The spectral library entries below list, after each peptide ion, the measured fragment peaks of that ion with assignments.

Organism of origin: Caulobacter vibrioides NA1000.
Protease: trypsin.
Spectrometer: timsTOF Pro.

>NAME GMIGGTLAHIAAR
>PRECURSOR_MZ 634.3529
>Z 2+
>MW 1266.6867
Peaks
232.100 = 2 | 246.152 = 3 y2 | 283.171 = 2 | 303.108 = 3 | 317.189 = 12 y3 |
320.691 = 2 | 322.187 = 18 int LAH | 355.194 = 4 | 376.231 = 10 y7(2+) | 389.207 = 2 |
413.248 = 4 y4-NH3 | 424.737 = 2 | 430.270 = 2 y4 | 431.281 = 3 | 454.204 = 2 |
473.220 = 2 | 474.116 = 2 | 486.226 = 2 | 488.785 = 2 | 496.726 = 2 |
497.266 = 2 | 499.227 = 5 b6-H2O | 519.295 = 2 | 526.246 = 2 | 532.328 = 6 |
541.309 = 3 | 556.290 = 3 | 567.332 = 38 y5 | 570.265 = 2 | 588.274 = 2 |
593.343 = 2 | 606.340 = 4 | 610.350 = 2 | 612.317 = 3 b7-H2O | 616.834 = 3 |
638.290 = 2 | 638.342 = 2 | 638.371 = 33 y6 | 638.402 = 2 | 639.326 = 2 |
648.347 = 2 | 650.361 = 3 | 707.366 = 2 | 716.420 = 2 | 734.409 = 2 |
751.454 = 26 y7 | 792.441 = 2 | 811.440 = 2 | 838.422 = 9 b9 | 852.503 = 21 y8 |
909.524 = 29 y9 | 911.544 = 2 | 912.520 = 2 | 948.543 = 2 y10-H2O | 949.516 = 3 y10-NH3 |
951.512 = 2 b10 | 966.544 = 100 y10 | 966.587 = 3 | 968.613 = 2 | 1061.632 = 2 |
1079.629 = 58 y11 | 1080.646 = 2 | 1249.685 = 13 | 1267.690 = 70 prec
Certainty: 99%

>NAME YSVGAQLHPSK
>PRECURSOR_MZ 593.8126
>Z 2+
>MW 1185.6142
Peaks
223.106 = 8 a2 | 224.103 = 3 | 224.139 = 4 | 233.087 = 4 | 257.120 = 3 |
331.195 = 31 y3 | 332.158 = 5 b3-H2O | 333.159 = 5 | 362.182 = 6 | 379.192 = 6 |
407.192 = 3 b4 | 419.235 = 8 y8(2+) | 420.230 = 5 | 423.179 = 3 | 438.683 = 5 |
450.231 = 3 | 450.251 = 4 y4-H2O | 462.258 = 3 | 469.226 = 5 | 470.269 = 4 |
479.268 = 6 | 507.238 = 4 | 507.265 = 17 | 507.280 = 3 | 512.285 = 20 y10(2+) |
512.778 = 10 | 527.268 = 3 | 536.272 = 3 | 544.281 = 5 | 548.278 = 3 |
553.228 = 3 | 561.261 = 3 | 563.789 = 4 | 573.273 = 4 | 576.295 = 10 |
584.811 = 3 prec-H2O(2+) | 585.305 = 20 prec-NH3(2+) | 586.800 = 6 | 595.760 = 3 | 595.804 = 6 |
606.333 = 15 | 643.228 = 3 | 674.336 = 5 | 675.367 = 3 | 693.367 = 4 |
694.372 = 4 | 704.388 = 3 | 709.401 = 15 y6 | 720.370 = 4 | 762.415 = 3 y7-H2O |
780.435 = 22 y7 | 820.420 = 6 y8-NH3 | 828.435 = 10 a8 | 837.425 = 4 | 837.458 = 56 y8 |
856.429 = 15 b8 | 935.508 = 34 | 936.522 = 46 y9 | 937.549 = 7 | 938.523 = 6 |
1023.557 = 14 y10 | 1040.536 = 4 b10 | 1042.521 = 4 | 1186.618 = 100 prec
Certainty: 99%

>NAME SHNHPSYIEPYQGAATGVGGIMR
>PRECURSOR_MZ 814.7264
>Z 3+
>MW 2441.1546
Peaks
217.120 = 8 | 311.203 = 5 | 356.157 = 5 | 384.138 = 6 | 384.231 = 5 |
390.187 = 6 | 403.169 = 6 b7-H2O(2+) | 446.201 = 9 int PYQG | 476.265 = 8 y4 | 495.264 = 10 y11(2+) |
533.283 = 33 y5 | 533.327 = 11 | 534.312 = 5 | 552.234 = 5 | 559.285 = 16 y12(2+) |
570.581 = 5 | 581.770 = 16 b10(2+) | 582.264 = 6 | 593.289 = 7 | 620.213 = 6 |
632.347 = 9 y6 | 649.803 = 6 | 663.317 = 9 | 670.151 = 8 | 672.309 = 6 |
678.300 = 6 | 681.342 = 25 | 689.156 = 6 | 689.344 = 71 y14(2+) | 689.375 = 44 y7 |
690.096 = 5 | 691.377 = 10 | 712.615 = 5 | 713.321 = 6 | 729.329 = 5 |
755.844 = 13 b13(2+) | 783.861 = 9 | 790.425 = 36 y8 | 808.736 = 6 prec-H2O(3+) | 816.392 = 27 |
827.367 = 10 | 855.914 = 7 | 861.458 = 58 y9 | 905.910 = 6 b17(2+) | 932.514 = 11 y10 |
974.862 = 6 | 989.514 = 42 y11 | 1013.452 = 8 | 1016.952 = 5 | 1019.969 = 6 |
1065.475 = 100 b9 | 1111.028 = 5 | 1117.574 = 23 y12 | 1135.531 = 5 | 1325.589 = 31 b11 |
1378.688 = 99 | 1453.646 = 83 b12 | 1510.676 = 32 b13 | 1581.705 = 60 b14 | 1652.752 = 59 b15 |
1753.795 = 23 b16 | 1909.872 = 31 b18 | 2425.137 = 40 | 2441.326 = 22
Certainty: 99%

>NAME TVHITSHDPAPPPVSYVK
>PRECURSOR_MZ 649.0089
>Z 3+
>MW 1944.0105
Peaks
338.173 = 4 | 344.175 = 2 | 394.684 = 2 | 395.190 = 1 | 397.706 = 2 |
410.727 = 4 | 430.208 = 4 | 437.712 = 3 | 441.171 = 2 int TSHD | 445.258 = 1 |
447.724 = 2 | 471.162 = 2 | 479.267 = 1 y9(2+) | 496.268 = 2 y4 | 496.747 = 2 |
497.315 = 2 | 508.751 = 2 | 514.521 = 2 | 516.270 = 5 | 521.263 = 2 b10-H2O(2+) |
530.263 = 34 b10(2+) | 554.259 = 2 | 556.268 = 2 | 565.798 = 2 | 578.793 = 3 b11(2+) |
579.287 = 5 | 582.303 = 15 y16(3+) | 592.730 = 2 | 603.601 = 2 | 604.255 = 2 |
623.325 = 4 | 624.922 = 2 | 638.274 = 2 | 639.351 = 3 b6 | 643.346 = 4 prec-NH3(3+) |
645.800 = 3 | 650.667 = 2 | 652.205 = 2 | 691.312 = 6 | 692.393 = 6 y6 |
747.864 = 2 | 747.885 = 4 y14(2+) | 748.406 = 2 a7 | 749.879 = 2 | 760.382 = 3 |
768.333 = 2 | 774.424 = 2 | 776.412 = 2 b7 | 789.446 = 16 y7 | 806.360 = 2 |
812.916 = 2 | 843.423 = 2 | 859.421 = 2 | 872.958 = 7 y16(2+) | 886.502 = 91 y8 |
891.429 = 43 b8 | 957.542 = 8 y9 | 988.481 = 10 b9 | 1054.594 = 25 y10 | 1059.517 = 7 b10 |
1060.524 = 7 b10+i | 1607.845 = 12 y15 | 1745.902 = 12 | 1945.011 = 100 prec
Certainty: 99%

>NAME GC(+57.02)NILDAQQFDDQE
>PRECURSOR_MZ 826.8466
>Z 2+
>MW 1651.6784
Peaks
276.118 = 12 y2 | 277.123 = 16 | 332.099 = 9 b3 | 359.113 = 9 | 391.146 = 10 y3 |
400.162 = 9 | 417.186 = 47 | 443.192 = 12 | 445.187 = 47 b4 | 489.159 = 14 |
501.207 = 10 | 506.172 = 42 y4 | 507.190 = 17 | 531.275 = 20 | 541.236 = 12 b5-NH3 |
556.272 = 14 | 558.268 = 70 b5 | 590.199 = 12 | 616.220 = 17 | 627.283 = 14 |
631.250 = 14 | 634.225 = 36 | 635.220 = 30 y5-H2O | 636.208 = 10 y5-NH3 | 653.242 = 64 y5 |
659.251 = 16 | 673.298 = 20 b6 | 704.337 = 9 | 705.273 = 18 | 727.300 = 13 b7-NH3 |
744.332 = 46 b7 | 747.397 = 17 | 748.399 = 80 | 753.322 = 15 | 755.325 = 15 |
768.902 = 9 | 781.297 = 64 y6 | 808.401 = 20 | 817.910 = 36 | 820.311 = 25 |
830.432 = 9 | 833.342 = 9 | 855.359 = 13 b8-NH3 | 860.483 = 36 | 861.514 = 9 |
863.491 = 18 | 872.393 = 21 b8 | 892.334 = 20 y7-NH3 | 909.351 = 25 y7 | 948.363 = 14 |
950.417 = 9 | 963.356 = 15 y8-NH3 | 975.576 = 12 | 980.400 = 26 y8 | 1000.445 = 16 b9 |
1062.612 = 13 | 1078.395 = 10 y9-NH3 | 1095.414 = 18 y9 | 1097.414 = 10 | 1208.500 = 23 y10 |
1435.763 = 10 | 1527.579 = 13 | 1632.817 = 80 | 1650.833 = 100
Certainty: 99%